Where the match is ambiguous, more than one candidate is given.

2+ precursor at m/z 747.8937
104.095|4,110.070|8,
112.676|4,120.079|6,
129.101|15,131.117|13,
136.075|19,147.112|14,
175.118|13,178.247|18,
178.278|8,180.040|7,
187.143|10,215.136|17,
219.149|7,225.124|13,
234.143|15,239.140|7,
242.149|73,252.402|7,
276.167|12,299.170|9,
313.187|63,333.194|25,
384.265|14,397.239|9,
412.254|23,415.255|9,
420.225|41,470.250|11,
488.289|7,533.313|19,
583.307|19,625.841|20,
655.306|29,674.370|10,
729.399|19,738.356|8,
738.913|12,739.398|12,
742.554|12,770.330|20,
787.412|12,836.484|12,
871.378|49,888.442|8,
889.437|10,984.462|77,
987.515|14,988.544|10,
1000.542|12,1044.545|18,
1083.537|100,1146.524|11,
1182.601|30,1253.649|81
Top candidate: LQAVVLTDSYETR [secure, 99%]
Modifications: none
Bonds covered: 9 of 12
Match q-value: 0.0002
Precursor neutral mass: 1493.773 Da
Order not fixed by the main ion series: L1-Q2, S9-E11
Fragment matches:
136.08,Y immonium
175.12,y1
225.12,b2-NH3
242.15,b2
276.17,y2
299.17,QAV internal
313.19,b3
412.25,b4
655.31,y5
770.33,y6
871.38,y7
984.46,y8
1083.54,y9
1182.60,y10
1253.65,y11

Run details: Sample conditions: organism: Saccharomyces cerevisiae. The digesting enzyme was trypsin. Precursor fragmentation: HCD.